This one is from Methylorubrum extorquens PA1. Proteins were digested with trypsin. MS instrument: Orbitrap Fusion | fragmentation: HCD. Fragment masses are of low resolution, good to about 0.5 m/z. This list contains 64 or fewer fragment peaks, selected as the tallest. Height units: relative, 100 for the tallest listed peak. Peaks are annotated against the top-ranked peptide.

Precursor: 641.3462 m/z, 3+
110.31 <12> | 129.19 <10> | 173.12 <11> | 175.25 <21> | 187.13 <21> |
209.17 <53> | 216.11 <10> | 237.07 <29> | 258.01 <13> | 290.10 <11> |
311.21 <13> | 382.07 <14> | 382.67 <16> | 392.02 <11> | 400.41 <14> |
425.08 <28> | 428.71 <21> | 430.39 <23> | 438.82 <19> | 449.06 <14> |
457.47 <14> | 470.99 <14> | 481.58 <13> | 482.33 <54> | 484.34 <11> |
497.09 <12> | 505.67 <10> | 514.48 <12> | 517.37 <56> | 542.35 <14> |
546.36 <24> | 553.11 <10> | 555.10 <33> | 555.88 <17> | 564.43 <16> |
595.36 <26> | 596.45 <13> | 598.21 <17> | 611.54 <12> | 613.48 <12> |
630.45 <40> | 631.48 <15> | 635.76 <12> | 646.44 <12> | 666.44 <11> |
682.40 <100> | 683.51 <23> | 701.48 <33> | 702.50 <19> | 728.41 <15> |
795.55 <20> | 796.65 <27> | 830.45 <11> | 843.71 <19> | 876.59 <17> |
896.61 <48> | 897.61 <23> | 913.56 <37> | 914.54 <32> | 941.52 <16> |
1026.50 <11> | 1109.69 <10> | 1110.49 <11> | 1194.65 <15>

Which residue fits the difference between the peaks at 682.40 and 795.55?
It works out to 113.15, which fits leucine or isoleucine (L/I) (residue mass 113.08).

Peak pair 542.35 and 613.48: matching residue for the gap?
Difference 71.13, in line with alanine (A) (residue mass 71.04).

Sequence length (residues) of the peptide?
Number of residues: 19.

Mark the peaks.
175.25 y1; 482.33 y4; 595.36 y5; 682.40 y6; 795.55 y7; 896.61 y8; 505.67 y9++; 1194.65 y12; 598.21 y12++; 843.71 y17++; 237.07 b2; 542.35 b5; 613.48 b6; 728.41 b7; 400.41 b8++; 428.71 b9++; 913.56 b10; 457.47 b10++; 1026.50 b11; 564.43 b12++; 209.17 a2; 596.45 y5 M+1; 683.51 y6 M+1; 897.61 y8 M+1

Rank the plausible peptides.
{"HVAYAADAGGLTISLGHLR": "99%"}

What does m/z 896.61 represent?
m/z 896.61 corresponds to y8, i.e. the last 8 residues (TISLGHLR), charge 1+.